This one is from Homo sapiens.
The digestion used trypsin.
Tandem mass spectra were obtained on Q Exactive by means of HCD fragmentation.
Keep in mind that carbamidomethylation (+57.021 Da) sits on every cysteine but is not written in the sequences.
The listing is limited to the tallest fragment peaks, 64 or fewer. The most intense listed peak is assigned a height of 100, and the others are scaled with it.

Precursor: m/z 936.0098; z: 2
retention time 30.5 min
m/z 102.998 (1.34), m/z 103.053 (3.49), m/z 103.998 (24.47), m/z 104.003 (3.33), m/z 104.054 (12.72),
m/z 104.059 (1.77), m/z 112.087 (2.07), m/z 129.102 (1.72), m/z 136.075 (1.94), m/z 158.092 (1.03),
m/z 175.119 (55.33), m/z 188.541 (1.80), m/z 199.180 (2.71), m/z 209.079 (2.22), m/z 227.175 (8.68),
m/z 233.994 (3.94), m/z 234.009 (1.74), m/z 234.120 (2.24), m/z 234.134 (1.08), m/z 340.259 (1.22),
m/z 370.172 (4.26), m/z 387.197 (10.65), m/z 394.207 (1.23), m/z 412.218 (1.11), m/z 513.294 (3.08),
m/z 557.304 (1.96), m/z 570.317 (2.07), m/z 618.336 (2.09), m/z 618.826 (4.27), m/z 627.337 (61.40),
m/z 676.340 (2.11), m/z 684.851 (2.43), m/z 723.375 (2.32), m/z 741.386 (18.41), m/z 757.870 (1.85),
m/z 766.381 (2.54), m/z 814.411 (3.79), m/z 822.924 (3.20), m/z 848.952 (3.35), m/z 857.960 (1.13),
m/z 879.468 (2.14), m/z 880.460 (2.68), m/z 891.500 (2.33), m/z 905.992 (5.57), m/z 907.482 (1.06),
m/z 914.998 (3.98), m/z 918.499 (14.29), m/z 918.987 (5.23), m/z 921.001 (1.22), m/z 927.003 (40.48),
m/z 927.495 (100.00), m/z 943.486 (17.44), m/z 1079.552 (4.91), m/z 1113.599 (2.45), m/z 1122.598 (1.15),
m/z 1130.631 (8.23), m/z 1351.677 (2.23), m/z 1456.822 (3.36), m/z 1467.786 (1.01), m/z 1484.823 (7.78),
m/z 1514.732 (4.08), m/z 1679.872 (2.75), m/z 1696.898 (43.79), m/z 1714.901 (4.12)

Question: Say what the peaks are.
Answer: prec-NH3++ = 927.495, y11++ = 627.337, y1 = 175.119, b15 = 1696.898, prec-H2O++ = 927.003, y7 = 741.386, y3 = 387.197, b2 = 227.175, b9 = 1130.631, b13 = 1484.823, y11-NH3++ = 618.826, y3-NH3 = 370.172, y13-NH3 = 1514.732, y14-NH3++ = 814.411, a13 = 1456.822, b15++ = 848.952, y14++ = 822.924, y9++ = 513.294, b15-NH3 = 1679.872, a2 = 199.180, y8-NH3 = 880.460, y13++ = 766.381, b9-NH3 = 1113.599, y12++ = 684.851, y7-H2O = 723.375, y12-NH3 = 1351.677, y15++ = 879.468, y12-NH3++ = 676.340, y11-H2O++ = 618.336, y10++ = 570.317, R-NH3 immonium = 112.087, y5 = 557.304, Y immonium = 136.075, y13-NH3++ = 757.870, b3 = 340.259, y10-NH3 = 1122.598, y1-NH3 = 158.092, b13-NH3 = 1467.786

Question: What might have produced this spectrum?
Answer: LLIYDNNKRPSGIPDR
Estimated confidence: high
Alternatives: none in contention